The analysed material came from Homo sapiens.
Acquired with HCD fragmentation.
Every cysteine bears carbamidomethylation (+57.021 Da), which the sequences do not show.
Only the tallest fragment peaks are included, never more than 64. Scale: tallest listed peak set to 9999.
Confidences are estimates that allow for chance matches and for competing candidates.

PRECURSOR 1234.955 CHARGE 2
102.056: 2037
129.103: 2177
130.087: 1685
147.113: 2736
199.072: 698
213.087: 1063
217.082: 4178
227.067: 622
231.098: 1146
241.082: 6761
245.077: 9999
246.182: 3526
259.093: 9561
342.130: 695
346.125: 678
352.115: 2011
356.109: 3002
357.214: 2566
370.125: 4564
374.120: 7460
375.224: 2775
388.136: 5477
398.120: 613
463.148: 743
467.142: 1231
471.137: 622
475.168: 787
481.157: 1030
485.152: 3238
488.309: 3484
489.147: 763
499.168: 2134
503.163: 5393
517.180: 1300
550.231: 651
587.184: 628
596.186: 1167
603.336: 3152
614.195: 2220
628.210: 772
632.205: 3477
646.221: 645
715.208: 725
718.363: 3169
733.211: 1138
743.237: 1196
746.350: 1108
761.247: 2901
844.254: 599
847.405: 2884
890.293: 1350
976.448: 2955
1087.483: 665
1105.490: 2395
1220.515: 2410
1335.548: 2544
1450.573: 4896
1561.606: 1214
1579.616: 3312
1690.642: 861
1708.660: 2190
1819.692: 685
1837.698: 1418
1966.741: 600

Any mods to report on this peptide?
Modifications to report: none.

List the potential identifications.
1. DEEEEEEEDDDEEEDDLEVK, almost certain, 99%

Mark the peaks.
147.113 → y1+
246.182 → y2+
375.224 → y3+
488.309 → y4+
603.336 → y5+
718.363 → y6+
847.405 → y7+
976.448 → y8+
1105.490 → y9+
1220.515 → y10+
1335.548 → y11+
1450.573 → y12+
1579.616 → y13+
1708.660 → y14+
1837.698 → y15+
1966.741 → y16+
245.077 → b2+
374.120 → b3+
503.163 → b4+
632.205 → b5+
761.247 → b6+
890.293 → b7+
129.103 → y1-H2O+
130.087 → y1-NH3+
357.214 → y3-H2O+
1087.483 → y9-H2O+
1561.606 → y13-H2O+
1690.642 → y14-H2O+
1819.692 → y15-H2O+
227.067 → b2-H2O+
356.109 → b3-H2O+
485.152 → b4-H2O+
614.195 → b5-H2O+
743.237 → b6-H2O+
217.082 → a2+
346.125 → a3+
475.168 → a4+
231.098 → EE-CO internal
241.082 → EE-H2O internal
259.093 → EE internal
370.125 → EEE-H2O internal
388.136 → EEE internal
489.147 → EEDD internal
517.180 → EEEE internal
102.056 → E immonium

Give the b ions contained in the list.
b2, b3, b4, b5, b6 and b7.

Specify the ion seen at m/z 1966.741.
The identity of the m/z 1966.741 peak is y16+: the last 16 residues (EEEEDDDEEEDDLEVK), charge 1+.

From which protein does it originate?
Protein disulfide-isomerase A4 (PDIA4, P13667), residues 40 to 59.